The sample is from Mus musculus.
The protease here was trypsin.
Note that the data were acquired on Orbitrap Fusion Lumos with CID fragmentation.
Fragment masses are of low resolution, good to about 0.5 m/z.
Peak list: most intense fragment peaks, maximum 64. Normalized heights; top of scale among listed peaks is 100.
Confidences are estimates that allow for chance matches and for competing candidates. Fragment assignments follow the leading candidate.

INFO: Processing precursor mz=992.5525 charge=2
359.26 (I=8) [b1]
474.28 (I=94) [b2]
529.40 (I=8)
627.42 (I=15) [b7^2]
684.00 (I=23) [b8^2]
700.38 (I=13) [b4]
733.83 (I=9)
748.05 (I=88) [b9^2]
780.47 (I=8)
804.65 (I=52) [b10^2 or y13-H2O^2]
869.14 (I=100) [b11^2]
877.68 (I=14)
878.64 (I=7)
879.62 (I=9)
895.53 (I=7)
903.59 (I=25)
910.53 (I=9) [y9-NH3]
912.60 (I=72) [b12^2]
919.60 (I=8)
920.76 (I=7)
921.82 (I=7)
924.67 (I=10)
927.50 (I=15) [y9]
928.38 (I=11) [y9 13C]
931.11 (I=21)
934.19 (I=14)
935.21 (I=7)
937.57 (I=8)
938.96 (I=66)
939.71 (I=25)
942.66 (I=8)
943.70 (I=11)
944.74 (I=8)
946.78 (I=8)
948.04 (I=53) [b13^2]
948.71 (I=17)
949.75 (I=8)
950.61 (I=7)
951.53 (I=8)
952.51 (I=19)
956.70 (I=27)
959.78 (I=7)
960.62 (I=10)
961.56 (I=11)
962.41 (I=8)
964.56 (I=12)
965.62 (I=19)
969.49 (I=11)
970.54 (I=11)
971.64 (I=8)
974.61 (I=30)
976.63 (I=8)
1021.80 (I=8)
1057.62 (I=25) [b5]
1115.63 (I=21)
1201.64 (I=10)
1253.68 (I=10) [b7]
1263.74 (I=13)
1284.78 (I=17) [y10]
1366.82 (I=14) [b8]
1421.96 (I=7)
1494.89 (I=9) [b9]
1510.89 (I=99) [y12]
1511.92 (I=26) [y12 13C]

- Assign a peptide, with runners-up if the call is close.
  (+229.16)-EDPEK(+229.16)PVLQIESAA
Conf.: 0.99

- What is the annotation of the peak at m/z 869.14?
  The annotation at m/z 869.14 is b11^2, which stands for the first 11 residues (EDPEKPVLQIE), charge 2+.

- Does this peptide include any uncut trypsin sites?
  No missed sites.

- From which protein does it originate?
  Caveolae-associated protein 3 (Cavin3, Q91VJ2), residues 247 to 260.